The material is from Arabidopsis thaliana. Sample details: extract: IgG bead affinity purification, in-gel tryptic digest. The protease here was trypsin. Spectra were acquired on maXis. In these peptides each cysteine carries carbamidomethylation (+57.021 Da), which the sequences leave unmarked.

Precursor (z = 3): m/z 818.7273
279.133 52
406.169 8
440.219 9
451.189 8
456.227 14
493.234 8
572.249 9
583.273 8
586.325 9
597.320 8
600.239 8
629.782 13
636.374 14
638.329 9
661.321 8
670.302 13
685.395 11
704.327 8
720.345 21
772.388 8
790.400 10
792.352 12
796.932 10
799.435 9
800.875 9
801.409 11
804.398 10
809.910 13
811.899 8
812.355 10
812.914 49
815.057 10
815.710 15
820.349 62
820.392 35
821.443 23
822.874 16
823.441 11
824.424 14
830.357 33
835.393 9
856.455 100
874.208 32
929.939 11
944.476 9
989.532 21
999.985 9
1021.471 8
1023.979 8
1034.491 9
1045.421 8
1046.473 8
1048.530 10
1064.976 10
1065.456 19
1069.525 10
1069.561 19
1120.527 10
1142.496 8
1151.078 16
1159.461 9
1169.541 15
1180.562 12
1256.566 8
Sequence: VLDEPEM(+15.99)PEISENVGYTAAFVK
Est. probability: 90%
Other candidates: none
PTMs: oxidation on M7
Formula: C109H168N24O38S
Monoisotopic mass: 2453.1672 Da
Share of listed intensity explained: 28%
Cleavages seen: 7 of 21
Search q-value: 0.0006
Observed mass: 2453.160 Da
Stretches of unproven order: V1-M7, P8-I10, N13-V14, T17-K22
Fragment ions: 636.37 y(6); 799.44 y(7); 856.46 y(8); 1069.56 y(10); 812.91 y(15)++; 830.36 b(7); 1169.54 b(10); 1256.57 b(11); 804.40 y(15)-NH3++; 812.36 b(7)-H2O; 670.30 int(PEISEN)